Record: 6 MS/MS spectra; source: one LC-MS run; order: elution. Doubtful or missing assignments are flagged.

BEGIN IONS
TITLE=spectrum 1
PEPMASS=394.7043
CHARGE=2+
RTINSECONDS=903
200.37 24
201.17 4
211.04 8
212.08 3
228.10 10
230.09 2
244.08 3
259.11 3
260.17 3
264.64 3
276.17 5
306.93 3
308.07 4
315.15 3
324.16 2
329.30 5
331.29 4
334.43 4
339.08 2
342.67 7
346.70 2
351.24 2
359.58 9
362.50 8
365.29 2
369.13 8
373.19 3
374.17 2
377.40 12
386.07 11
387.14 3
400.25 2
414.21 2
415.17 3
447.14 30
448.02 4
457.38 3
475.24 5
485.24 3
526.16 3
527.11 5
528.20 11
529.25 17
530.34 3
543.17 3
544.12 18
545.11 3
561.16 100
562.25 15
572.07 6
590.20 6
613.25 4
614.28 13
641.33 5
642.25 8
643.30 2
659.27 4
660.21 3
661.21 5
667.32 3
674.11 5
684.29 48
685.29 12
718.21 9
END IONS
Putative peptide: NLNGNTR (likely)
Fragment matches: 211.04 = b2-NH3; 228.10 = b2; 259.11 = y2-NH3; 276.17 = y2; 324.16 = b3-H2O; 373.19 = y3-NH3; 447.14 = y4; 448.02 = y4 iso1; 561.16 = y5; 562.25 = y5 iso1; 614.28 = b6

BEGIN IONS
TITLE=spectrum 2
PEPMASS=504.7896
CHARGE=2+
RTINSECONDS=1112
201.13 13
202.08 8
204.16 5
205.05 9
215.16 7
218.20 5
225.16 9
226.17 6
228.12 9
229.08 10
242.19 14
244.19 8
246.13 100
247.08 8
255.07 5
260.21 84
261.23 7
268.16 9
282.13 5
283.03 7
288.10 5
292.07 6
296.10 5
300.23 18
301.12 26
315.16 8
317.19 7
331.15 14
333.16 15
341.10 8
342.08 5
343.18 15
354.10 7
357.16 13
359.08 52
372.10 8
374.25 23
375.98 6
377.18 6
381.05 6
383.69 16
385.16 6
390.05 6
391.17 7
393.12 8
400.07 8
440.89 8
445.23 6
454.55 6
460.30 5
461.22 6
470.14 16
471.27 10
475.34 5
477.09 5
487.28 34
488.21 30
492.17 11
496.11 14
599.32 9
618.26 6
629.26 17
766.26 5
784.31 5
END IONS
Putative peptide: none found

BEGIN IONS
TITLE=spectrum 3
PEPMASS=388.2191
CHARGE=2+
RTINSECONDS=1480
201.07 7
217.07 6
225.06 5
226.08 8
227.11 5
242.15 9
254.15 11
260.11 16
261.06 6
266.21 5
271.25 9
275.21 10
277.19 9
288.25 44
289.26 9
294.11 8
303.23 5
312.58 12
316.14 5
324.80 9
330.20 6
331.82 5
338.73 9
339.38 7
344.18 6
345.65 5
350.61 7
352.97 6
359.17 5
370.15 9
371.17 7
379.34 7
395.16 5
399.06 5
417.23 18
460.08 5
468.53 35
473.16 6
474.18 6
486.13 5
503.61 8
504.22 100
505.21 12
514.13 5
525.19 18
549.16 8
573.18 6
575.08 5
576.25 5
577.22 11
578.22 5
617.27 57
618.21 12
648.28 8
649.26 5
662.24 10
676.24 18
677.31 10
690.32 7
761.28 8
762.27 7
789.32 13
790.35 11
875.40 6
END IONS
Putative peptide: unidentified

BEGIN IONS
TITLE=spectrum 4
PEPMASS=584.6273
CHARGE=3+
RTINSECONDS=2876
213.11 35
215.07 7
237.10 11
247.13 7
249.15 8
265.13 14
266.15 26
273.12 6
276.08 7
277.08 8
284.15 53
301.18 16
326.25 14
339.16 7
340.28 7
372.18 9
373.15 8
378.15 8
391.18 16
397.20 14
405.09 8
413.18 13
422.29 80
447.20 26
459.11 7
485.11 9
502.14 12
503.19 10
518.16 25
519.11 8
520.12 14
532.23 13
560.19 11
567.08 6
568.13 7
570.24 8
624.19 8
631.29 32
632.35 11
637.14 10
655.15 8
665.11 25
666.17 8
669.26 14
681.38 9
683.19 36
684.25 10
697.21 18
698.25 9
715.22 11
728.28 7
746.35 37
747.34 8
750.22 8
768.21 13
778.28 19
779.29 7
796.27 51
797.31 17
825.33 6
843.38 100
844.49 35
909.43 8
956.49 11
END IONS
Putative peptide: unknown

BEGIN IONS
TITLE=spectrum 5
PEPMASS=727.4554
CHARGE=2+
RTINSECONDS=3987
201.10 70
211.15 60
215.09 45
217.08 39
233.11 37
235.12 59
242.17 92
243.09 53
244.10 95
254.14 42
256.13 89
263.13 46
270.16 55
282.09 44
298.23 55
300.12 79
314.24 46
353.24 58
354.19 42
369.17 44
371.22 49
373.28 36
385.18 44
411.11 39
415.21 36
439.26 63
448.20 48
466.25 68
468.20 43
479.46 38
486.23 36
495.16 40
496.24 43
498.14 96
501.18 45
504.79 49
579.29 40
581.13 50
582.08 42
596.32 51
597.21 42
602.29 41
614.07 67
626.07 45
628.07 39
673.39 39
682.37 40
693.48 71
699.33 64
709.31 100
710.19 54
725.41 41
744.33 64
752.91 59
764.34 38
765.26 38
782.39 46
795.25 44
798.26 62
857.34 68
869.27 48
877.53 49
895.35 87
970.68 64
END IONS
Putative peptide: no confident match

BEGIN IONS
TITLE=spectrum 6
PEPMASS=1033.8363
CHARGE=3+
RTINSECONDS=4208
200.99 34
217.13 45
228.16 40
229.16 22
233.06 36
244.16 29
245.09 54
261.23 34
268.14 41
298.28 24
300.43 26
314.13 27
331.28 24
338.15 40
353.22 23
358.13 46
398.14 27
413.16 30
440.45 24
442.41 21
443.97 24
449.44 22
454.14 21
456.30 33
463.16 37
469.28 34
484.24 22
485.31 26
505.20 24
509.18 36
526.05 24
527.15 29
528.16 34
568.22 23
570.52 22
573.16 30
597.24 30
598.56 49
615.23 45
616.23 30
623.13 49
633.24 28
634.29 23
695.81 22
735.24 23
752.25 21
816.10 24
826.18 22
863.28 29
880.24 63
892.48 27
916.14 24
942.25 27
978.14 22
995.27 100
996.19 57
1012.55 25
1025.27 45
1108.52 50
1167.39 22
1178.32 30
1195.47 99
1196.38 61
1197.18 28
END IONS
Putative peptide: GNQDSISLETIEPFLFLSIDQENGNYR (very likely)
Share of listed intensity explained: 34%
Bond coverage: 9 of 26
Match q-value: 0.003
Fragment matches: 338.15 = y2; 398.14 = b4-NH3; 509.18 = y4; 597.24 = b6-H2O; 615.23 = b6; 623.13 = y5; 735.24 = y6-NH3; 752.25 = y6; 863.28 = y7-NH3; 880.24 = y7; 995.27 = y8; 996.19 = y8 iso1; 1108.52 = y9; 1195.47 = y10; 1196.38 = y10 iso1

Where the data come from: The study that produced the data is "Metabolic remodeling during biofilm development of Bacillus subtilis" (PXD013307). Species: Bacillus subtilis subsp. subtilis NCIB 3610 = ATCC 6051 = DSM 10. Sample details: strain: NCIB 3610; material: pellicle biofilm cells; time: 28 h. Digested with trypsin. Ion dissociation was performed by HCD. MS2 resolution: low (0.5 m/z tolerance).